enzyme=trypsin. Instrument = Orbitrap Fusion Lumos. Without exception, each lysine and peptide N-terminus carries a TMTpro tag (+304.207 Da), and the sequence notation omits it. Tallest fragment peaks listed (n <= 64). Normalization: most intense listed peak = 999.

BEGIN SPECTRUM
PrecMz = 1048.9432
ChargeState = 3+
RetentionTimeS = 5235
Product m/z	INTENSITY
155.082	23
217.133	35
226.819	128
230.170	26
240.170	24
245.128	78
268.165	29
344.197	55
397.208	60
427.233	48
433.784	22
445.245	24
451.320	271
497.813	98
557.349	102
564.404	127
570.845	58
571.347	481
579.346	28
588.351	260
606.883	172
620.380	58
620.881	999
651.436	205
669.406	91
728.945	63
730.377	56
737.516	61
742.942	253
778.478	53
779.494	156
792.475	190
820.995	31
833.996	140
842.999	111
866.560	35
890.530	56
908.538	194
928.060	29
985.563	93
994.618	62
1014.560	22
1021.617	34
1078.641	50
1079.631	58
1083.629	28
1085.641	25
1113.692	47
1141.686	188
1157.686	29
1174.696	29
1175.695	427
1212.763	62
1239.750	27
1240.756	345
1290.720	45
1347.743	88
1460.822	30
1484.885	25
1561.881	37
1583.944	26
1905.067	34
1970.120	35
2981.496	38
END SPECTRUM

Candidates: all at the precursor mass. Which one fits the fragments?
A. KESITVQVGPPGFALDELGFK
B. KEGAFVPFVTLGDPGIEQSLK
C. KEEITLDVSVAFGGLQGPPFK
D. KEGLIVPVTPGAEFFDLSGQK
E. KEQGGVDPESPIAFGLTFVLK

B

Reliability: 0.99
Fragment annotation: {"155.082": "internal PG", "217.133": "internal PF-CO", "245.128": "internal PF", "268.165": "internal PGI", "344.197": "internal FVP", "397.208": "internal PGIE", "433.784": "b2²⁺", "445.245": "internal PFVT", "451.320": "y1", "497.813": "b4²⁺", "564.404": "y2", "571.347": "b5²⁺", "579.346": "y8-H2O²⁺", "588.351": "y8²⁺", "620.881": "b6²⁺", "651.436": "y3", "669.406": "b7²⁺", "737.516": "b1", "742.942": "b8²⁺", "779.494": "y4", "792.475": "b9²⁺", "833.996": "b10-H2O²⁺", "842.999": "b10²⁺", "866.560": "b2", "890.530": "y5-H2O", "908.538": "y5", "928.060": "b12²⁺", "985.563": "b13²⁺", "994.618": "b4", "1021.617": "y6", "1078.641": "y7", "1113.692": "a5", "1141.686": "b5", "1157.686": "y8-H2O", "1175.695": "y8", "1212.763": "a6", "1240.756": "b6", "1290.720": "y9", "1347.743": "y10", "1460.822": "y11", "1484.885": "b8", "1561.881": "y12", "1583.944": "b9", "1905.067": "y15", "1970.120": "b13"}